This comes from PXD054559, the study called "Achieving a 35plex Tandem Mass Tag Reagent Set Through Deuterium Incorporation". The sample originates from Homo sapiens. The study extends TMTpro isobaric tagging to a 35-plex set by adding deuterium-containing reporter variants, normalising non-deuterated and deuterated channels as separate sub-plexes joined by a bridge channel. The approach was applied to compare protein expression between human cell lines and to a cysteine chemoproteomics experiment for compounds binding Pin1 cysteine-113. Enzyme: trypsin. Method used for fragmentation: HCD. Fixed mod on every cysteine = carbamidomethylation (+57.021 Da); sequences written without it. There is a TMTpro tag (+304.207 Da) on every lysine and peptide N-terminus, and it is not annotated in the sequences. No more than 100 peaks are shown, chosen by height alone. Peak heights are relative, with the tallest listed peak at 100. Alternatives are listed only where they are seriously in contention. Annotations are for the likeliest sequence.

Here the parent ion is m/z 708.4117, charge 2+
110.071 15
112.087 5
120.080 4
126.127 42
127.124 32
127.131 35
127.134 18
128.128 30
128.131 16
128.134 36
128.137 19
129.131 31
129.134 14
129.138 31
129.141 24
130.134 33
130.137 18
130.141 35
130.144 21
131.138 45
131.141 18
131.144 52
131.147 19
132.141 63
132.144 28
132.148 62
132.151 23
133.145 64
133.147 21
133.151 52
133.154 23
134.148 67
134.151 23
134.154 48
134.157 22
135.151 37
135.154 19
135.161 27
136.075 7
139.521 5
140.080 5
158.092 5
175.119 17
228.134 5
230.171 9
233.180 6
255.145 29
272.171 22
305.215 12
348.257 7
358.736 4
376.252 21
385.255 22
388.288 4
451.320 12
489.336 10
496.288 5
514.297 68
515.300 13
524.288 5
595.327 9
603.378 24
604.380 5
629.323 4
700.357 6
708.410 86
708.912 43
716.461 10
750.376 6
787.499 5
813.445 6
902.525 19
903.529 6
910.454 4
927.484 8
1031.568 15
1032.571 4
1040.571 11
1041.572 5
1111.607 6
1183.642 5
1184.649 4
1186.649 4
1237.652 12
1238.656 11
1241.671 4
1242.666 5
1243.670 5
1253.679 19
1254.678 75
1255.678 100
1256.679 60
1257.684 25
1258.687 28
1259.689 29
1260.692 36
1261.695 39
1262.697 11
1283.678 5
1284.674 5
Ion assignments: 112.087 = imm. R-NH3 | 126.127 = tag reporter | 127.124 = tag reporter | 127.131 = tag reporter | 127.134 = tag reporter | 128.128 = tag reporter | 128.131 = tag reporter | 128.134 = tag reporter | 128.137 = tag reporter | 129.131 = tag reporter | 129.134 = tag reporter | 129.138 = tag reporter | 129.141 = tag reporter | 130.134 = tag reporter | 130.137 = tag reporter | 130.141 = tag reporter | 130.144 = tag reporter | 131.138 = tag reporter | 131.141 = tag reporter | 131.144 = tag reporter | 131.147 = tag reporter | 132.141 = tag reporter | 132.144 = tag reporter | 132.148 = tag reporter | 132.151 = tag reporter | 133.145 = tag reporter | 133.147 = tag reporter | 133.151 = tag reporter | 133.154 = tag reporter | 134.148 = tag reporter | 134.151 = tag reporter | 134.154 = tag reporter | 134.157 = tag reporter | 135.151 = tag reporter | 135.154 = tag reporter | 135.161 = tag reporter | 158.092 = y1-NH3 | 175.119 = y1 | 255.145 = y2-NH3 | 272.171 = y2 | 305.215 = intact tag | 348.257 = a1 | 376.252 = b1 | 385.255 = y3 | 489.336 = b2 | 496.288 = y4-H2O | 514.297 = y4 | 515.300 = y4 M+1 | 603.378 = b3 | 604.380 = b3 M+1 | 629.323 = y5 | 700.357 = y6 | 708.410 = prec^2 | 708.912 = prec^2 M+1 | 716.461 = b4 | 787.499 = b5 | 813.445 = y7 | 902.525 = b6 | 903.529 = b6 M+1 | 910.454 = y8-NH3 | 927.484 = y8 | 1031.568 = b7 | 1032.571 = b7 M+1 | 1040.571 = y9 | 1041.572 = y9 M+1
ID: AINIADELPR
Estimated confidence: almost certain
Theoretical neutral mass: 1414.8105 Da; Bond coverage: 9 of 9; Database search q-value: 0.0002; Protein match: sn-1-specific diacylglycerol lipase ABHD11 (ABHD11, Q8NFV4); Species: Homo sapiens; Precursor neutral mass: 1414.809 Da; Residues whose order the peaks leave open: none